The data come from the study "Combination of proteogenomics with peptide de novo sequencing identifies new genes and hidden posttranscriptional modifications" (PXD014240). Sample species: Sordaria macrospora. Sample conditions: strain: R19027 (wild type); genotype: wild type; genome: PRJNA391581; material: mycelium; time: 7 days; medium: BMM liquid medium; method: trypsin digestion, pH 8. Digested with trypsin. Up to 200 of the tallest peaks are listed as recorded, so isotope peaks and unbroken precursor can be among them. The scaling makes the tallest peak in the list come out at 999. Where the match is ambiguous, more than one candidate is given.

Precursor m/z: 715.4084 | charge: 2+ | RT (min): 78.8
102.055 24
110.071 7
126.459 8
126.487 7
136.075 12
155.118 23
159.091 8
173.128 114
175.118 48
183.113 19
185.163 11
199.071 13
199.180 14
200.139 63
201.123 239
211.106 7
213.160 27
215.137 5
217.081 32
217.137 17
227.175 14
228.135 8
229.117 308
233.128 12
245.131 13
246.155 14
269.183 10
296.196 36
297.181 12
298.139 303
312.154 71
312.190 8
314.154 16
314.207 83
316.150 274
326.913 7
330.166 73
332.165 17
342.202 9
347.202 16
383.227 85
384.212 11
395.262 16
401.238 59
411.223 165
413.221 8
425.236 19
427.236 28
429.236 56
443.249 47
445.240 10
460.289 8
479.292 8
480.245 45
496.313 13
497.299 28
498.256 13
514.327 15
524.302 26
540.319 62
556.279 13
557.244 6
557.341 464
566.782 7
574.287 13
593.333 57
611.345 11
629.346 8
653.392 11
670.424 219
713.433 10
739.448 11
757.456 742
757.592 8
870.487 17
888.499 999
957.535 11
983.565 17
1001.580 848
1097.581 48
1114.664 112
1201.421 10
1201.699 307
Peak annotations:
175.118: y1 +R
246.155: y2 +A
347.202: y3 +T
460.289: y4 +L
557.341: y5 +P
670.424: y6 +L
757.456: y7 +S
888.499: y8 +M
1001.580: y9 +L
1114.664: y10 +I
1201.699: y11 +S
229.117: b2 +VE
316.150: b3 +S
429.236: b4 +I
540.319: y5-NH3
653.392: y6-NH3
739.448: y7-H2O
870.487: y8-H2O
983.565: y9-H2O
211.106: b2-H2O
298.139: b3-H2O
411.223: b4-H2O
524.302: b5-H2O
201.123: a2
401.238: a4
199.071: internal ES-H2O
199.180: internal IL-CO
215.137: internal LT
217.081: internal ES
217.137: internal LM-CO
227.175: internal IL
245.131: internal LM
296.196: internal SIL-H2O
312.154: internal ESI-H2O
312.190: internal PLT
314.154: internal LMS-H2O
314.207: internal SIL
330.166: internal ESI
332.165: internal LMS
383.227: internal PLTA
443.249: internal ESIL
102.055: immonium E
Peptide call: VESILMSLPLTAR 0.99
Mods: none
Formula: C63H112N16O19S
Theoretical neutral mass: 1428.8010 Da
Error: +0.8 ppm
Bonds covered: 11 of 12
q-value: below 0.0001
Source protein: coproporphyrinogen oxidase (SMACR_02306, A0A8S8ZYG4)
Position in protein: 370-382
Measured neutral mass: 1428.802 Da